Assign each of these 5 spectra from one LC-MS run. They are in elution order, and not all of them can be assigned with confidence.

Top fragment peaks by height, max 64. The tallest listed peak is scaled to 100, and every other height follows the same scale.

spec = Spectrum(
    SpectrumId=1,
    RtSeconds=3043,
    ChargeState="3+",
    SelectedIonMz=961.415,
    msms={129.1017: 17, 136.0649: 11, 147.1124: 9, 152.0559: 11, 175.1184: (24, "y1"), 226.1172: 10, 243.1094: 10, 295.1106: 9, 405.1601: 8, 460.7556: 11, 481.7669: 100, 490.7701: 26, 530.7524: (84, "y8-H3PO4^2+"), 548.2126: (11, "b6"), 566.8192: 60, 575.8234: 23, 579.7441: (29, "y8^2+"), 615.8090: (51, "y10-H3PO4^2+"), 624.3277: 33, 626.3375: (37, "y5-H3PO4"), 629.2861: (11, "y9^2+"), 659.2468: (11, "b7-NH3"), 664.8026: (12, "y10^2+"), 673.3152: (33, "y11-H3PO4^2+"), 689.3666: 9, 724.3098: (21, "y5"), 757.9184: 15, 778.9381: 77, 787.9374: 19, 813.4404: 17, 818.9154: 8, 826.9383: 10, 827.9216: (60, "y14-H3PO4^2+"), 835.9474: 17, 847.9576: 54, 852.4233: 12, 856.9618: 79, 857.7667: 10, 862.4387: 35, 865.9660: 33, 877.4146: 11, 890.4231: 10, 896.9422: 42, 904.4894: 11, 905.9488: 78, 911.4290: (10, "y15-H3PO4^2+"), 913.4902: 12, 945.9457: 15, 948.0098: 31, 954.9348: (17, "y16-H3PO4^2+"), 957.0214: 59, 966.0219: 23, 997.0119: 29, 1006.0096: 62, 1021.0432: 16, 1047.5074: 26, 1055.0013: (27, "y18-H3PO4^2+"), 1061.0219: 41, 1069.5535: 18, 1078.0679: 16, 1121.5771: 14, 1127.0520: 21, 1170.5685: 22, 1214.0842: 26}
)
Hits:
1. AGMSSNQSISS[Phospho]PVLDAVPRT[Phospho]PS[Phospho]RER	strong, 85%
2. AGMSSNQSIS[Phospho]SPVLDAVPRT[Phospho]PS[Phospho]RER	very weak, 5%
Same sequence; the site is what is uncertain.

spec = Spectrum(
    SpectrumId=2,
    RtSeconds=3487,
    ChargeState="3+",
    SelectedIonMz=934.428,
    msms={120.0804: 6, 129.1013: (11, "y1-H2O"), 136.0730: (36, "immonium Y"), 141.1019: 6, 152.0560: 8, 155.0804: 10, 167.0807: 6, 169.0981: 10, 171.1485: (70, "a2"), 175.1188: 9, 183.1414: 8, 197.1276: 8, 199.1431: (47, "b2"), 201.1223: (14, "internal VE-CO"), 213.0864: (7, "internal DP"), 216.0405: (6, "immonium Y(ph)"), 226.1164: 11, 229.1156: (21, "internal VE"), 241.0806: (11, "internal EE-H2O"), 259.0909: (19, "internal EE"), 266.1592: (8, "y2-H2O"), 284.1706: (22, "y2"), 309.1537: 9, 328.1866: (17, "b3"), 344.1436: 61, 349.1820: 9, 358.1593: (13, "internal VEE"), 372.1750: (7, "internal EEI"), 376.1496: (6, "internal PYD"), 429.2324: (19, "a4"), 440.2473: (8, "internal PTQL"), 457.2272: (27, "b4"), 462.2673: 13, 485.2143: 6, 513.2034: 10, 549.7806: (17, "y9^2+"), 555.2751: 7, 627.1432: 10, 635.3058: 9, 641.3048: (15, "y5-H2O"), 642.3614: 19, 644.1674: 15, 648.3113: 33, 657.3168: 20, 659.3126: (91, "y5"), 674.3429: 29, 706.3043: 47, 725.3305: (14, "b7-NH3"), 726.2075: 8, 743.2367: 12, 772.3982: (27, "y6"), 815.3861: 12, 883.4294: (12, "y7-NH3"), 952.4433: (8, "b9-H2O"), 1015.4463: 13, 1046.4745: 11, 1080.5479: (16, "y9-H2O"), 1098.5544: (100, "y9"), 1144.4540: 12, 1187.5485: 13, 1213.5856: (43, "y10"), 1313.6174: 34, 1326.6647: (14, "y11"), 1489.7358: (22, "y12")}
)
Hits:
1. VVEEIN[Deamidated]GNNY[Phospho]VYIDPTQLPYDHK	moderate, 65%
2. VVEEINGNN[Deamidated]Y[Phospho]VYIDPTQLPYDHK	very weak, 15%
3. VVEEINGN[Deamidated]NY[Phospho]VYIDPTQLPYDHK	very weak, 10%

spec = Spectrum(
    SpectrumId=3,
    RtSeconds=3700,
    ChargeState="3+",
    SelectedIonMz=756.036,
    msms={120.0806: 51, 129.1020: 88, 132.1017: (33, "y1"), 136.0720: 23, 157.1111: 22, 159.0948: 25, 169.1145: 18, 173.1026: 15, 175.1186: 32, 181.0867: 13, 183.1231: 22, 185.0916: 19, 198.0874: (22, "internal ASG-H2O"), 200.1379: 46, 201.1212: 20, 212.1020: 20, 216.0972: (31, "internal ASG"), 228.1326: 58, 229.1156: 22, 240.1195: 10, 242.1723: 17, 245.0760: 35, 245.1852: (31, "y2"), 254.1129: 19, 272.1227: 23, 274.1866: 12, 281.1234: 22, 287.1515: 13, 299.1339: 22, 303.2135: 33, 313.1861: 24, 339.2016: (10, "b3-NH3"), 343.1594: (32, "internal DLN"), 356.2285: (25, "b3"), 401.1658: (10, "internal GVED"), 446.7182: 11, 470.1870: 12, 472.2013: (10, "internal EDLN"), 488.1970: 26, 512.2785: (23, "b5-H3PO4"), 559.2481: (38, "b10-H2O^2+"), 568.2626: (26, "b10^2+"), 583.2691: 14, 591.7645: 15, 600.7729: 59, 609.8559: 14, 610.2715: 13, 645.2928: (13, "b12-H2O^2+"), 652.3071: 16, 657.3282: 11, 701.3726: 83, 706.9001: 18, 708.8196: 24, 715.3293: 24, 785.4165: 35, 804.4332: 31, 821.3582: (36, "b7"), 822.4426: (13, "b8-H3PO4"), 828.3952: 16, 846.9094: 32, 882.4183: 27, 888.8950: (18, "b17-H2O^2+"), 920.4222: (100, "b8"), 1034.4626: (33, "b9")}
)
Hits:
1. KINSS[Phospho]PNVNTTASGVEDLNII	moderate, 70%
2. KINS[Phospho]SPNVNTTASGVEDLNII	very weak, 20%
Same sequence; the site is what is uncertain.

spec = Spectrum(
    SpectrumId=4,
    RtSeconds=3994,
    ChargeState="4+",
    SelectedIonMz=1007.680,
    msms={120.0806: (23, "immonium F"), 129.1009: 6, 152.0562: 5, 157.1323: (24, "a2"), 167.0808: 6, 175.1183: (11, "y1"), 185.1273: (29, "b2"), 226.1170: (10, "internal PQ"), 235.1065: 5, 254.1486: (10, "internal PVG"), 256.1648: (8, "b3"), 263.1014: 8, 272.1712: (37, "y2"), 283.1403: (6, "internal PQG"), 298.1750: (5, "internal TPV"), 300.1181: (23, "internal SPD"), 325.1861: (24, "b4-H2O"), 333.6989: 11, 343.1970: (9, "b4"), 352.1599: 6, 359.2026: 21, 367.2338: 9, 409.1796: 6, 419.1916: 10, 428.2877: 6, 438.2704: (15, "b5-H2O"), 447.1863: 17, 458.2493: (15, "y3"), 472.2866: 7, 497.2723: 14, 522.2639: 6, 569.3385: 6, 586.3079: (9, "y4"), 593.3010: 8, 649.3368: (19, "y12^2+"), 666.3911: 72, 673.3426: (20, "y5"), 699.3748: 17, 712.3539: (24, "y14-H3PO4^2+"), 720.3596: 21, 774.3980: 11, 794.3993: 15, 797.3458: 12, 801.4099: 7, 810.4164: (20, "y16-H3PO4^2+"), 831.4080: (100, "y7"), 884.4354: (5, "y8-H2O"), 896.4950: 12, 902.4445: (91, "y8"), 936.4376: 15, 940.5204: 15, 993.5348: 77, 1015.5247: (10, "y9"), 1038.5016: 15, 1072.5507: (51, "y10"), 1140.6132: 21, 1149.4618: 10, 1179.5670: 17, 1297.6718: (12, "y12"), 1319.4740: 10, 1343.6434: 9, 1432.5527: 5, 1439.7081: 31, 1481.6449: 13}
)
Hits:
1. ALASIYSPDHSSNNFS[Phospho]SS[Phospho]PSTPVGS[Phospho]PQGLAGTSQWPR	weak, 40%
2. ALASIYSPDHSSNNFSS[Phospho]S[Phospho]PSTPVGS[Phospho]PQGLAGTSQWPR	very weak, 30%
3. ALASIYSPDHSSNNFS[Phospho]S[Phospho]SPSTPVGS[Phospho]PQGLAGTSQWPR	very weak, 10%
Same sequence; the site is what is uncertain.

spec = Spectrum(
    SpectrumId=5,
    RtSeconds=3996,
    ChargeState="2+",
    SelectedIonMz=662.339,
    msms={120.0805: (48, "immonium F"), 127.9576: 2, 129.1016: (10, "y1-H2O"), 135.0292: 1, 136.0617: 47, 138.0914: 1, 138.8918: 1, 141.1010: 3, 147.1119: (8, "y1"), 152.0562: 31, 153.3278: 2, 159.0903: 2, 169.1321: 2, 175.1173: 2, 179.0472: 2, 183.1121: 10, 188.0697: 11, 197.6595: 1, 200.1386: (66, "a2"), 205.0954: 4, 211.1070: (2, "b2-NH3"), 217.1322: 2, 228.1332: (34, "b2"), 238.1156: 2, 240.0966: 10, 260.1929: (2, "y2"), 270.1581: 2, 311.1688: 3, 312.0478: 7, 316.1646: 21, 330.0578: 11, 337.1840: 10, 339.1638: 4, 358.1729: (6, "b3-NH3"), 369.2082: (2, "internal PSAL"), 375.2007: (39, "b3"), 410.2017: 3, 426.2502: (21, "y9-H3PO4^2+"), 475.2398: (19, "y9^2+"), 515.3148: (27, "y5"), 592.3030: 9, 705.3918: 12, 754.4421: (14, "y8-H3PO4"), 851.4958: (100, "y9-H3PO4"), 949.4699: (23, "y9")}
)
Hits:
1. NLFPGLS[Phospho]PSALK	very strong, 99%

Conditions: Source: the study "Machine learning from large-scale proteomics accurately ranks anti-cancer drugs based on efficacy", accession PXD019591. The sample was taken from Homo sapiens. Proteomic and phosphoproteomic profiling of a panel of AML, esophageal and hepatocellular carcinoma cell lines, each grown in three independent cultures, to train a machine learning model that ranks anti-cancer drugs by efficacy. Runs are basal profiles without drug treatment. Sample details: material: cancer cell line. Proteolytic enzyme: trypsin. Instrument used: Q Exactive Plus.